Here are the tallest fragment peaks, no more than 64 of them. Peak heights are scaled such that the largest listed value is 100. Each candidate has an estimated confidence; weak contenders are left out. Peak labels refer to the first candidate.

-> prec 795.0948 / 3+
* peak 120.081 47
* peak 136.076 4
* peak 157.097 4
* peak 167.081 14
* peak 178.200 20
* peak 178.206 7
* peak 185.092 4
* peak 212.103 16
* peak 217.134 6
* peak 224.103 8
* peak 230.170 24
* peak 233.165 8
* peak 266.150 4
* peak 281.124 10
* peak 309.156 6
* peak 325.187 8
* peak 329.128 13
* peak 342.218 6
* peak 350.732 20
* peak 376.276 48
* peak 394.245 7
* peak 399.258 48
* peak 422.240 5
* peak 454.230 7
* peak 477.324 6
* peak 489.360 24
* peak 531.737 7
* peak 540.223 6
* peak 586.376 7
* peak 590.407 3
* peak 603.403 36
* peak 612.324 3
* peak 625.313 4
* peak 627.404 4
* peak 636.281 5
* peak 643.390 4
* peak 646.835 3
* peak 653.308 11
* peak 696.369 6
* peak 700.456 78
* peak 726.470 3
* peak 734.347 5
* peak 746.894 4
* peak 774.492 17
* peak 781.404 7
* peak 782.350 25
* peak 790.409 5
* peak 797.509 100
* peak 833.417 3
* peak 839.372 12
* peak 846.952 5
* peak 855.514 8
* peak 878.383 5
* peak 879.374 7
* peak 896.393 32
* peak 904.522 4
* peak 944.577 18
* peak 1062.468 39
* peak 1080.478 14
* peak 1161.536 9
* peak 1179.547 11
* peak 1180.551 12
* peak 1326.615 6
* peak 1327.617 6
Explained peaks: {"y1 +K[TMT6plex]": 376.276, "y2 +I": 489.360, "y3 +N": 603.403, "y4 +P": 700.456, "y4++": 350.732, "y5 +P": 797.509, "y5++": 399.258, "y6 +F": 944.577, "b3 +C[Carbamidomethyl]PA": 329.128, "b5 +PN": 540.223, "b6 +L": 653.308, "b7 +E": 782.350, "b8 +G": 839.372, "b9 +G": 896.393, "b11 +PS": 1080.478, "b12 +V": 1179.547, "b13 +F": 1326.615, "y3-NH3": 586.376, "y4-NH3++": 342.218, "b6-NH3": 636.281, "b9-H2O": 878.383, "b9-NH3": 879.374, "b11-H2O": 1062.468, "b12-H2O": 1161.536, "a6": 625.313, "internal-PS-CO": 157.097, "internal-PS-H2O": 167.081, "internal-PS": 185.092, "internal-PN": 212.103, "internal-PAP": 266.150, "internal-PPN": 309.156, "internal-PNL": 325.187, "internal-PPNI": 422.240, "internal-PNLE": 454.230, "imm F": 120.081, "intact tag": 230.170, "b12 iso1": 1180.551, "b13 iso1": 1327.617}
Leading candidate: C[Carbamidomethyl]PAPNLEGGPSVFIFPPNIK[TMT6plex] [99%]
PTMs: carbamidomethylation on C1 and a TMT 6/10/11-plex tag on K20
Formula: C108[13C]4H172N25[15N]O29S
Error: +0.7 ppm
Bond coverage: 15 of 19
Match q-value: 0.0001

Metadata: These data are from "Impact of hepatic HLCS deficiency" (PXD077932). Sample origin: Mus musculus. Sample details: run type: fraction series; material: liver; genotype: Hlcs floxed; time: 24 h fasted; tmt mix: eGFP-injected control and iCre-injected Hlcs liver knockout; fraction: 8. The protein sample was treated with trypsin for digestion. Instrument: Orbitrap Fusion Lumos, HCD.